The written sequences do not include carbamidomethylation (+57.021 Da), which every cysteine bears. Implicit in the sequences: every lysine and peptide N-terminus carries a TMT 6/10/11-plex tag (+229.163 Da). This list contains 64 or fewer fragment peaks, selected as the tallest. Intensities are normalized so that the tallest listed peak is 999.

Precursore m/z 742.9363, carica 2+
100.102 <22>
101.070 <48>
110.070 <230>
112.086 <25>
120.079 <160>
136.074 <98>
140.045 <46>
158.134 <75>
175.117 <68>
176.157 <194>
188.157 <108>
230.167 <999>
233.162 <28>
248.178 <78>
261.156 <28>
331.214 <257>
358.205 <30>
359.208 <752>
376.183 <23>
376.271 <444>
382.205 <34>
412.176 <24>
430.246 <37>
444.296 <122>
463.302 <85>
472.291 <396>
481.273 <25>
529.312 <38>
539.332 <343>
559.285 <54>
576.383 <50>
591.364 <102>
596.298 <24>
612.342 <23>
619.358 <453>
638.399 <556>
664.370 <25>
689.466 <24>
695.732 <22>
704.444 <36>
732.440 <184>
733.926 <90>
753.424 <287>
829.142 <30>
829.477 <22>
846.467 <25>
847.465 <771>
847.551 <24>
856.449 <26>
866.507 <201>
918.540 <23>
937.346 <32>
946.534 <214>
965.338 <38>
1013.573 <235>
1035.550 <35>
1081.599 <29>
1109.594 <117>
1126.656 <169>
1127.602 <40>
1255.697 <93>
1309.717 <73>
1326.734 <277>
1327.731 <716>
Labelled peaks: 376.271 is y1, 539.332 is y2, 638.399 is y3, 753.424 is y4, 866.507 is y5, 1013.573 is y6, 1126.656 is y7, 359.208 is b1, 472.291 is b2, 619.358 is b3, 732.440 is b4, 847.465 is b5, 946.534 is b6, 1109.594 is b7, 331.214 is a1, 444.296 is a2, 591.364 is a3, 704.444 is a4, 918.540 is a6, 1081.599 is a7, 733.926 is parent-H2O++, 233.162 is internal-LF-CO, 261.156 is internal-LF, 376.183 is internal-FLD, 120.079 is immonium F, 136.074 is immonium Y, 230.167 is tag ion
Rank 1: ELFLDVYK
P(correct): 0.99
Mods: only the fixed ones; Elemental formula: C66[13C]8H115N11[15N]2O18; Mass error: -7.5 ppm; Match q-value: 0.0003; Protein: 2-oxoisovalerate dehydrogenase subunit alpha (NEMVEDRAFT_v1g183894, A7RZV6); Location: 405-412; Organism: Nematostella vectensis; Neutral mass: 1483.858 Da; Residues the ladder does not order: none

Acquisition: Origin (species): Nematostella vectensis. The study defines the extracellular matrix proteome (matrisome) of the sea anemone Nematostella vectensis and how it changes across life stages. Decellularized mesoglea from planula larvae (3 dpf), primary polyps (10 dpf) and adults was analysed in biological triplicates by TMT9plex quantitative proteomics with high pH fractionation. Recorded for this sample: material: decellularized mesoglea (extracellular matrix). The protease here was trypsin. Data acquired on Q Exactive.